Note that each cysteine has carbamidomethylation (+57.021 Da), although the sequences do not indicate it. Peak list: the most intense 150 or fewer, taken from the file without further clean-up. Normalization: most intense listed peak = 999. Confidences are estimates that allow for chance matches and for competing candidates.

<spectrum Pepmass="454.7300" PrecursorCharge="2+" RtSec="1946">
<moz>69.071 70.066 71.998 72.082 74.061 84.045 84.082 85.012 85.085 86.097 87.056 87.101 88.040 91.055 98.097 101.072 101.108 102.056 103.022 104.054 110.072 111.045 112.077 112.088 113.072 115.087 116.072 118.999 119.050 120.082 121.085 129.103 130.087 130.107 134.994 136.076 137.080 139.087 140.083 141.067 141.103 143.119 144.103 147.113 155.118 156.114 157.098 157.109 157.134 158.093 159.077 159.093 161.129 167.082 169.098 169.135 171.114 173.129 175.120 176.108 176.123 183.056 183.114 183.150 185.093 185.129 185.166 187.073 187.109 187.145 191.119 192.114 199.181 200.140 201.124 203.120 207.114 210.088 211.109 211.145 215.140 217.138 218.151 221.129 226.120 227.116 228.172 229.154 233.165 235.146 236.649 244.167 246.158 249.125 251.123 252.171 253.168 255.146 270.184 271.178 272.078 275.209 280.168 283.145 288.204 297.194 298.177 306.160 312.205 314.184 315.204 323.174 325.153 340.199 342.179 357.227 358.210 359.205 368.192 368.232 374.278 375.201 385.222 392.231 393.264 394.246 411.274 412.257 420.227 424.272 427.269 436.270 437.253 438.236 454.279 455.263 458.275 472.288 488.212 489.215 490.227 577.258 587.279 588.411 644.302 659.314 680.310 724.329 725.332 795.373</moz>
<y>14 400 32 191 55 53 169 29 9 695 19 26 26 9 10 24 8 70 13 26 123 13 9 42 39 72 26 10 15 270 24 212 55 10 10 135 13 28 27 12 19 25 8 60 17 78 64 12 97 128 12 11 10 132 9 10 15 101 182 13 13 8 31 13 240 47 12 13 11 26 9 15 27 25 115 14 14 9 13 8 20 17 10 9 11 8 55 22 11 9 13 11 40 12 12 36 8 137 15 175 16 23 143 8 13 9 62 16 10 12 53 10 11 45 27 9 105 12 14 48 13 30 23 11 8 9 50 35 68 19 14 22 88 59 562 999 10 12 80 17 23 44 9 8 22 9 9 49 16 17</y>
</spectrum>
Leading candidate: LAFSDEAR
Assignment confidence: 95%
Mods: none | Formula: C39H61N11O14 | Calculated monoisotopic mass: 907.4399 Da | Bonds covered: 7 of 7 | Precursor neutral mass: 907.445 Da | Residues whose order the peaks leave open: none
Peak labels: 175.12 is y1+, 246.16 is y2+, 375.20 is y3+, 490.23 is y4+, 577.26 is y5+, 724.33 is y6+, 795.37 is y7+, 185.13 is b2+, 157.11 is y1-H2O+, 158.09 is y1-NH3+, 314.18 is b3-H2O+, 157.13 is a2+, 84.05 is immonium E-H2O, 86.10 is immonium L/I, 88.04 is immonium D, 102.06 is immonium E, 112.09 is immonium R-NH3, 120.08 is immonium F, 87.10 is immonium L/I 13C, 121.09 is immonium F 13C, 176.12 is y1+ 13C, 725.33 is y6+ 13C

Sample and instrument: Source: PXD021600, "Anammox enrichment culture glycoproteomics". The study covers Candidatus Kuenenia stuttgartensis and Candidatus Brocadia sapporoensis. Sample details: material: enrichment culture biomass. The proteins underwent trypsin digestion. Spectra were acquired by HCD fragmentation; the instrument was Q Exactive.